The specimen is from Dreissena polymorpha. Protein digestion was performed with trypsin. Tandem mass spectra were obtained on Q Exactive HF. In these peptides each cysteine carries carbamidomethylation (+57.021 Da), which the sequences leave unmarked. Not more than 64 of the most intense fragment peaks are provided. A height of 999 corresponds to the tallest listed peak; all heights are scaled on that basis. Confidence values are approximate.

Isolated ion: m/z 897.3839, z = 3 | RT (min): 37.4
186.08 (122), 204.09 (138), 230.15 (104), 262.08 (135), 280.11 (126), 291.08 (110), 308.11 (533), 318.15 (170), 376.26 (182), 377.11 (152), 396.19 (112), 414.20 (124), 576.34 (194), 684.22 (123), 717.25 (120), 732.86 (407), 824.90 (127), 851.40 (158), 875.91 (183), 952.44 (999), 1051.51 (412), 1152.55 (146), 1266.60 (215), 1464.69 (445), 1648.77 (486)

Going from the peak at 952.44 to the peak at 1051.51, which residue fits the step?
The gap amounts to 99.07; the matching residue is valine (V) at residue mass 99.07.

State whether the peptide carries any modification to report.
Modifications to report: none.

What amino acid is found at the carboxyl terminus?
K (lysine).

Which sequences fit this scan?
FCTCDEQTPSPTNTVTCDAETKK, secure

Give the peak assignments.
230.15 [int. TK], 262.08 [int. CT], 280.11 [a2], 308.11 [b2], 376.26 [y3], 377.11 [int. TCD], 414.20 [int. QTPS], 576.34 [y5], 684.22 [b5], 732.86 [y13++], 824.90 [y15++], 851.40 [y7], 952.44 [y8], 1051.51 [y9], 1152.55 [y10], 1266.60 [y11], 1464.69 [y13], 1648.77 [y15]

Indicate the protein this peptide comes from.
VWFD domain-containing protein (DPMN_056666, A0A9D4HTT9), residues 595 to 617.

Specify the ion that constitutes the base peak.
m/z 952.44 represents y8, namely the last 8 residues (TCDAETKK), charge 1+.

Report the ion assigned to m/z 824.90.
The ion y15++ accounts for m/z 824.90: the last 15 residues (PSPTNTVTCDAETKK), charge 2+.